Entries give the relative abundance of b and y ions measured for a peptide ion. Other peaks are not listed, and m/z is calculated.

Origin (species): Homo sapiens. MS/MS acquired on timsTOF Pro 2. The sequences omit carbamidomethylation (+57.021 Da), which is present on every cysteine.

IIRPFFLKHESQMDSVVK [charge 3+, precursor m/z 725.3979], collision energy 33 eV
345.250 (50%) = y3
432.282 (53%) = y4
547.309 (52%) = y5
576.856 (56%) = b9(2+)
580.274 (65%) = y10(2+)
627.398 (97%) = b5
641.377 (39%) = b10(2+)
644.322 (36%) = y11(2+)
684.893 (54%) = b11(2+)
748.922 (29%) = b12(2+)
887.550 (57%) = b7
893.440 (22%) = y8
896.459 (33%) = y15(2+)
915.472 (21%) = b15(2+)
965.006 (11%) = b16(2+)
1014.540 (24%) = b17(2+)
1015.645 (11%) = b8
1152.704 (24%) = b9
1159.541 (100%) = y10
1281.747 (12%) = b10

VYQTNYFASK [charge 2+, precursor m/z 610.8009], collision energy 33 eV
234.145 (84%) = y2
452.250 (79%) = y4
606.288 (100%) = b5
615.314 (82%) = y5
729.357 (19%) = y6
830.404 (42%) = y7
958.463 (18%) = y8

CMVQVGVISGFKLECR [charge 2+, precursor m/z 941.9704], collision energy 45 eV
292.078 (62%) = b2
335.150 (34%) = y2
391.147 (100%) = b3
464.192 (58%) = y3
519.205 (60%) = b4
577.276 (95%) = y4
618.274 (12%) = b5
675.295 (27%) = b6
774.364 (10%) = b7
852.440 (61%) = y6
887.448 (11%) = b8
909.461 (67%) = y7
974.480 (11%) = b9
996.493 (11%) = y8
1109.577 (21%) = y9
1208.646 (34%) = y10
1265.667 (77%) = y11
1364.735 (45%) = y12
1492.794 (43%) = y13
1548.791 (41%) = b14
1591.862 (14%) = y14

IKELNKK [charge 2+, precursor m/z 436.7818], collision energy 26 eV
275.208 (100%) = y2
371.229 (46%) = b3
389.251 (93%) = y3
502.335 (74%) = y4
631.377 (95%) = y5
759.472 (39%) = y6

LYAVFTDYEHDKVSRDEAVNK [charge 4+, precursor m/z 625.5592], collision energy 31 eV
277.155 (39%) = b2
348.192 (53%) = b3
360.224 (9%) = y3
560.304 (26%) = y5
594.329 (11%) = b5
699.360 (35%) = y12(2+)
763.882 (100%) = y13(2+)
902.927 (66%) = y15(2+)
918.464 (21%) = y8
953.451 (23%) = y16(2+)
973.467 (9%) = b8
1017.532 (27%) = y9
1026.985 (50%) = y17(2+)
1070.503 (64%) = b18(2+)
1076.519 (39%) = y18(2+)
1260.654 (9%) = y11

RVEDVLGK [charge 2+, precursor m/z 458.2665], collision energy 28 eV
204.134 (5%) = y2
256.177 (11%) = b2
317.218 (13%) = y3
385.219 (9%) = b3
416.287 (11%) = y4
500.246 (100%) = b4
599.315 (60%) = b5
712.399 (11%) = b6
759.425 (4%) = y7
769.420 (17%) = b7